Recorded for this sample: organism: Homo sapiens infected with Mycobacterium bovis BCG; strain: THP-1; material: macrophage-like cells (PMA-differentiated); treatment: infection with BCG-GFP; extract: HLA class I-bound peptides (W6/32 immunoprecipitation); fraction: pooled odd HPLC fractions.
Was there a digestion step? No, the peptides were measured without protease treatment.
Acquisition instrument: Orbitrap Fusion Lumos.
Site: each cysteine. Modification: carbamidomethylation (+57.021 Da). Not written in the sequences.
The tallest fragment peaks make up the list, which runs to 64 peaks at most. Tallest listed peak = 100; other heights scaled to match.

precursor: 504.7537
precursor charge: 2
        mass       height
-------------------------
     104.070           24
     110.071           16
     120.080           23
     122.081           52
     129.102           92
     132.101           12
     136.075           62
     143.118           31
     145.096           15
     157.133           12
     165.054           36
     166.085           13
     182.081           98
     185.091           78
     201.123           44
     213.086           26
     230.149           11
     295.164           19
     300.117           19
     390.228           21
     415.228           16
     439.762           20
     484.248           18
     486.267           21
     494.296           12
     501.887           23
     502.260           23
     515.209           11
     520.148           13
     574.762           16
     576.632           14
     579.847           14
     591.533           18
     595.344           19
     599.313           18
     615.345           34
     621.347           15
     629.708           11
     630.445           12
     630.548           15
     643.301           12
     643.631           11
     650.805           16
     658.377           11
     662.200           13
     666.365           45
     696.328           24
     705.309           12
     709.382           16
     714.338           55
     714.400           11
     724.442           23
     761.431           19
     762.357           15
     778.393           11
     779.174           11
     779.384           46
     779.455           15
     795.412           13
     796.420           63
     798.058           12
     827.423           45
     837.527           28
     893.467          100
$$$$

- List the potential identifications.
  DPSNTKALY
Confidence: almost certain, 99%

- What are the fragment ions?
  y8: 893.467
y1: 182.081
a2: 185.091
y7: 796.420
imm. Y: 136.075
b7: 714.338
y7-NH3: 779.384
b8: 827.423
b2: 213.086
b7-H2O: 696.328
b3: 300.117
y5: 595.344
y2: 295.164
PSNTKA internal: 599.313
y6: 709.382
NTKA internal: 415.228
b6: 643.301
y4: 494.296
b5: 515.209
TK internal: 230.149